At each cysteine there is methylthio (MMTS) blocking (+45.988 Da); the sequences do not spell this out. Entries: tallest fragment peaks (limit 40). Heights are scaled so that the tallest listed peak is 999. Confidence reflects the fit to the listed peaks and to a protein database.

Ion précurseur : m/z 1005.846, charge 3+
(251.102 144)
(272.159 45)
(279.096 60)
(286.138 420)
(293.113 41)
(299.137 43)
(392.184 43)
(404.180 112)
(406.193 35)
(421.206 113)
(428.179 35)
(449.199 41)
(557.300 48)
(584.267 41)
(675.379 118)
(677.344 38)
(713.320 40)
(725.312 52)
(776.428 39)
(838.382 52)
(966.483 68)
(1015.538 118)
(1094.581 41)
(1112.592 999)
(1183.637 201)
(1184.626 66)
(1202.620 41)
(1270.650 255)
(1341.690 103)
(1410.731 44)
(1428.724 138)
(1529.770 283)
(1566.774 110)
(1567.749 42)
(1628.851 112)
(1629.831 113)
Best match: GLDYYTGLIYEVVTSASAPPENASELKK [90%]
Monoisotopic mass: 3014.5124 Da
Matched intensity: 77%
Cleavages seen: 12 of 27
Protein: Histidine--tRNA ligase, mitochondrial (HTS1, P07263)
Taxon: Saccharomyces cerevisiae
Order not fixed by the main ion series: G1-D3, G7-V12, P20-K28
Fragment annotation:
ion	m/z
y(9)	1015.538
y(10)	1112.592
y(11)	1183.637
y(12)	1270.650
y(13)	1341.690
y(14)	1428.724
y(15)	1529.770
y(16)	1628.851
y(23)++	1202.620
b(3)	286.138
b(4)	449.199
b(6)	713.320
y(10)-H2O	1094.581
y(14)-H2O	1410.731
a(4)	421.206
int. DY-CO	251.102
int. TGL	272.159
int. DY	279.096
int. YE	293.113
int. IYE	406.193
int. YYT	428.179

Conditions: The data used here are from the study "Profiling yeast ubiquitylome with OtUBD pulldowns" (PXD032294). Organism of origin: Saccharomyces cerevisiae. Digest: trypsin. Spectrometer: Q Exactive.